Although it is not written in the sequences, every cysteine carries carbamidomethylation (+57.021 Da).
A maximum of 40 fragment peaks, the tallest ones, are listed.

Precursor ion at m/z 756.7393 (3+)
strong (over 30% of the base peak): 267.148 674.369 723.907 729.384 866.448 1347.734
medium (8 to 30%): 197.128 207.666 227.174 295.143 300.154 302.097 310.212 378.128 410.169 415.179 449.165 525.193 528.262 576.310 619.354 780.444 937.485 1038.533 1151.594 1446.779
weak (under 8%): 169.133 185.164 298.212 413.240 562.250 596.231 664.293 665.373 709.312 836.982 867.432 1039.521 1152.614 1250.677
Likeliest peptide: FFDDALIVPVLTAHPTEVQR (99%)
Modified residues: none
Monoisotopic mass: 2267.1950 Da
Error: +0.5 ppm
Marked peaks: 169.13 (int. VP-CO); 197.13 (int. VP); 227.17 (int. LI); 267.15 (a2); 295.14 (b2); 298.21 (int. ALI); 300.15 (int. DAL); 302.10 (int. DDA); 310.21 (int. IVP); 378.13 (int. FDD); 410.17 (b3); 413.24 (int. DALI); 415.18 (int. DDAL); 449.17 (int. FDDA); 525.19 (b4); 576.31 (y10²⁺); 596.23 (b5); 619.35 (int. PVLTAH); 665.37 (y12-H2O²⁺); 674.37 (y12²⁺); 709.31 (b6); 723.91 (y13²⁺); 729.38 (y6); 780.44 (y14²⁺); 836.98 (y15²⁺); 866.45 (y7); 937.49 (y8); 1038.53 (y9); 1151.59 (y10); 1250.68 (y11); 1347.73 (y12); 1446.78 (y13)

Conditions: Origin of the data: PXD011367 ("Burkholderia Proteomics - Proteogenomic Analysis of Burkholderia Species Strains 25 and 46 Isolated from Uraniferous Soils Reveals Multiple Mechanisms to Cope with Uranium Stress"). Sample species: Burkholderia sp. H5.7(2011). Experimental condition: strain: SRS-46; genome: SAMN08567954; material: cells; treatment: uranyl nitrate; dose: 1000 µM uranium; time: 1 day; medium: 4 M medium with 0.04% yeast extract. Peptides were generated by digestion with trypsin. Acquisition was done on Q Exactive.